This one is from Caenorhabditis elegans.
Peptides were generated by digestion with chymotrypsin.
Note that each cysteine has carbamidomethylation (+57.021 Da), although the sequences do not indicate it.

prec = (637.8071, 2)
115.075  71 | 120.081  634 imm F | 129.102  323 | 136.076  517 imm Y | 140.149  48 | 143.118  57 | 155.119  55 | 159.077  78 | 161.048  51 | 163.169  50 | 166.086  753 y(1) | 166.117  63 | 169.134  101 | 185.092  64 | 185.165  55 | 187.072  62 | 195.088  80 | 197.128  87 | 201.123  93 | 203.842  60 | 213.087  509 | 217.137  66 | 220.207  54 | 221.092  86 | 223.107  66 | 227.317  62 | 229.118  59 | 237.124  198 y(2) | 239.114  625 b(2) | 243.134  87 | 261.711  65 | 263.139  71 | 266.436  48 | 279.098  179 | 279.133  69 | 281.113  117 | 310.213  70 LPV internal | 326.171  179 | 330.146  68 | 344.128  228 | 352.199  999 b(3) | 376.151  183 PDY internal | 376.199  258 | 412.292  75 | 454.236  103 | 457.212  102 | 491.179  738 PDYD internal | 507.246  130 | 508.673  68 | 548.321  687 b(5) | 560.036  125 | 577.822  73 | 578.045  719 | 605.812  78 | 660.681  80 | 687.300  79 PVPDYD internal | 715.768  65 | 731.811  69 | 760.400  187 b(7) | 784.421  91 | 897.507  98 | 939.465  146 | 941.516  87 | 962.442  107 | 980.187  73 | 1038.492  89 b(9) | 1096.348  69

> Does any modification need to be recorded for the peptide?
Nope.

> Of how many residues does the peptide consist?
A total of 11 residues.

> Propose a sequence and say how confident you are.
THLPVPDYDAF - 99%

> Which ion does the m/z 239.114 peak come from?
The signal at m/z 239.114 corresponds to b(2), namely the first 2 residues (TH), charge 1+.